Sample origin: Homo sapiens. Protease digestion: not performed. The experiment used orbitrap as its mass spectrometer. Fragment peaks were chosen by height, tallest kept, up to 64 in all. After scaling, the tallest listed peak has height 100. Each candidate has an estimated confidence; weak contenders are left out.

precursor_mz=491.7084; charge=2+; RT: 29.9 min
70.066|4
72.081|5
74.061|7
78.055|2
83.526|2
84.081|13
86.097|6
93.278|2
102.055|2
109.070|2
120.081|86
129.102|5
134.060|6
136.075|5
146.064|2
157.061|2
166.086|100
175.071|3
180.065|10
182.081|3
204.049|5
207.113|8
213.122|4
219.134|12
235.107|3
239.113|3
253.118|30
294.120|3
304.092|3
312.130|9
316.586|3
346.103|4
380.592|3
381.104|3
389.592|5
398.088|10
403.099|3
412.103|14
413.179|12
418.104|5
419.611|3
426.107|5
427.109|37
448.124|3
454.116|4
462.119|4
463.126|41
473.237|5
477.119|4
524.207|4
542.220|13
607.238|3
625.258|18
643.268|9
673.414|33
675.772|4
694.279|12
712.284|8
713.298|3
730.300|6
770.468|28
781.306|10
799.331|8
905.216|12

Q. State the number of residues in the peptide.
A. Number of residues: 9.

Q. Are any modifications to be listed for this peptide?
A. None.

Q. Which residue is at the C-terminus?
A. Phenylalanine, written F.

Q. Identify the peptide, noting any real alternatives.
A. SSHTETSSF
Estimated probability: 99%

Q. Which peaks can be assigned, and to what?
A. 74.06 -> immonium T, 102.06 -> immonium E, 120.08 -> immonium F, 157.06 -> b2-H2O, 166.09 -> y1, 175.07 -> b2, 235.11 -> y2-H2O, 239.11 -> int HT, 253.12 -> y2, 294.12 -> b3-H2O, 312.13 -> b3, 413.18 -> b4, 524.21 -> b5-H2O, 542.22 -> b5, 625.26 -> b6-H2O, 643.27 -> b6, 712.28 -> b7-H2O, 730.30 -> b7

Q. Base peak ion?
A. m/z 166.086: y1, the last residue (F), charge 1+.